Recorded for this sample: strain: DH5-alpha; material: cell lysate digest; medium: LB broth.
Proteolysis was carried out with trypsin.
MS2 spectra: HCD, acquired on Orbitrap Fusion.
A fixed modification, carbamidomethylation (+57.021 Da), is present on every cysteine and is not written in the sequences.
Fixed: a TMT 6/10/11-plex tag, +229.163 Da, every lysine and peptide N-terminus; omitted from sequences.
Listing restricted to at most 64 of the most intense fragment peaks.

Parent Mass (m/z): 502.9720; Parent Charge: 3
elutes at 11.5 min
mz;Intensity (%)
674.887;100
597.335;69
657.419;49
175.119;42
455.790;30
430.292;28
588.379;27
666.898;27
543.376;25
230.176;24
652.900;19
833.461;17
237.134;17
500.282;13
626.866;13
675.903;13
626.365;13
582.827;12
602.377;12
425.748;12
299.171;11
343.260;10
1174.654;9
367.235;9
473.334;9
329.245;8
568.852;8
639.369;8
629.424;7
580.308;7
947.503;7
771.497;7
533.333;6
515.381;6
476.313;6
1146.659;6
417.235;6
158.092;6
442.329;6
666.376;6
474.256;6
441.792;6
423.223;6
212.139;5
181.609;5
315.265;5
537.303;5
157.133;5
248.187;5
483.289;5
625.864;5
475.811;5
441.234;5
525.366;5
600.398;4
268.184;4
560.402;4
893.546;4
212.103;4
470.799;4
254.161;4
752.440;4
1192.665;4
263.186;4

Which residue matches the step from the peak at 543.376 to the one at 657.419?
The spacing comes out at 114.043. That corresponds to asparagine (N), residue mass 114.043.

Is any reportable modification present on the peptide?
No reportable modification.

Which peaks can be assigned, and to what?
y1 at 175.119, y4 at 500.282, y5 at 597.335, y5^2+ at 299.171, y7^2+ at 425.748, y10^2+ at 582.827, b1 at 343.260, b2 at 430.292, b3 at 543.376, b4 at 657.419, b6^2+ at 455.790, b9^2+ at 602.377, b10^2+ at 666.898, y1-NH3 at 158.092, y5-NH3 at 580.308, y7-NH3 at 833.461, y7-NH3^2+ at 417.235, y8-NH3 at 947.503, y8-NH3^2+ at 474.256, y10-H2O at 1146.659, b3-H2O at 525.366, b6-NH3 at 893.546, a1 at 315.265, a3 at 515.381, a4 at 629.424, internal NP at 212.103, internal PR at 254.161, internal PPVE at 423.223

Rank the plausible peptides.
1) LSINPRPPVER - confident